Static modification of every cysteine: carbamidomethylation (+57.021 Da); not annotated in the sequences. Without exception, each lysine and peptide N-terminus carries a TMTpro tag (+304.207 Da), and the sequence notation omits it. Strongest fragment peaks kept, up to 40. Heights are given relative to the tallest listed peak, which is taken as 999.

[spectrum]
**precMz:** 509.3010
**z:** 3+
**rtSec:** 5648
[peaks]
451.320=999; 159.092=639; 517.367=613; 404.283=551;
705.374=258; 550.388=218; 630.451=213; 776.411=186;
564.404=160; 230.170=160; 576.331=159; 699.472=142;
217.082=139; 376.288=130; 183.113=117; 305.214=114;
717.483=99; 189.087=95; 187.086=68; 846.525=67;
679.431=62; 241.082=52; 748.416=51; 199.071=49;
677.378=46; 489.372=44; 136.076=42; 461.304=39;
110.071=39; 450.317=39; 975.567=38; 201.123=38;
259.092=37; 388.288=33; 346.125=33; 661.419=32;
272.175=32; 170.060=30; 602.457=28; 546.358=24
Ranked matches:
1) VGDEAWIK 0.99
Formula: C58[13C]14H114N12[15N]4O19; Precursor error: +0.9 ppm; Intensity explained: 56%; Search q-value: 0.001; Protein match: Titin (TTN, Q8WZ42); Location: 21641-21648; Neutral mass: 1524.881 Da
Peaks accounted for: imm. W at 159.092 | whole tag at 305.214 | a1 at 376.288 | b1 at 404.283 | y1 at 451.320 | b2 at 461.304 | y2 at 564.404 | b3 at 576.331 | a4 at 677.378 | b4 at 705.374 | a5 at 748.416 | b5 at 776.411
Looks chimeric with: VLISEEVK (3+, m/z 508.99): b2 at 517.367 | y2 at 550.388 | b3 at 630.451 | y3 at 679.431 | b4 at 717.483 | b5 at 846.525 | b6 at 975.567

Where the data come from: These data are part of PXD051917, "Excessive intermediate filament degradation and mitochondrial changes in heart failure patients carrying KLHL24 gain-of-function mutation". Organism: Homo sapiens. Protein digestion was performed with trypsin. Precursors were fragmented using HCD; instrument: Orbitrap Exploris 480.